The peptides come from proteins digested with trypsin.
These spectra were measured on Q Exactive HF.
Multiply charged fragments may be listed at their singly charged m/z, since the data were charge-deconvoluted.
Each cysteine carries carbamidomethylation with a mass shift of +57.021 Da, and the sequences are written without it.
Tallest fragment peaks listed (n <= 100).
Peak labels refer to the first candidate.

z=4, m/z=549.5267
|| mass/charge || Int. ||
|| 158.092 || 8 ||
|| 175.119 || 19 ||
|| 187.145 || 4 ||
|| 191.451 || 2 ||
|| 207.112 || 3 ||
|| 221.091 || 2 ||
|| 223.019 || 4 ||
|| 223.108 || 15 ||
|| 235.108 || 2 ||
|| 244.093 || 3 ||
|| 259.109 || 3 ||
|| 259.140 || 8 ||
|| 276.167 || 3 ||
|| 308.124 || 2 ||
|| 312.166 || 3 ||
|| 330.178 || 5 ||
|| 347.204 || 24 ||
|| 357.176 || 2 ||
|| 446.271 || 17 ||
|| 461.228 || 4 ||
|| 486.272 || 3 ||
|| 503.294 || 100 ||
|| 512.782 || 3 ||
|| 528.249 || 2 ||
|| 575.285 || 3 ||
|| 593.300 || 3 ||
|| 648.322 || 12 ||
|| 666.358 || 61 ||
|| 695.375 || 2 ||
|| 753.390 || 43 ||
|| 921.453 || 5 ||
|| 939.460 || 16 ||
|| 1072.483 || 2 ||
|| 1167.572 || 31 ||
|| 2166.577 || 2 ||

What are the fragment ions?
y1 175.12
y2 276.17
y3 347.20
y4 446.27
y5 503.29
y6 666.36
y7 753.39
b9 939.46
b11 1167.57
b12 2+ 648.32
y1-NH3 158.09
y2-NH3 259.14
y3-NH3 330.18
y5-NH3 486.27
b9-H2O 921.45
b9-H2O 2+ 461.23
b11-H2O 2+ 575.29
a2 187.15
int FS-CO 207.11
int YG 221.09
int FS 235.11
int DQ 244.09
int SYG 308.12
int IDQ 357.18

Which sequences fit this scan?
- LTGRHETGSIDQFSYGVATR - confident, 99%

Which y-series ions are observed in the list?
y1, y2, y3, y4, y5, y6 and y7.

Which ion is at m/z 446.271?
That peak, m/z 446.271, is y4: the last 4 residues (VATR), charge 1+.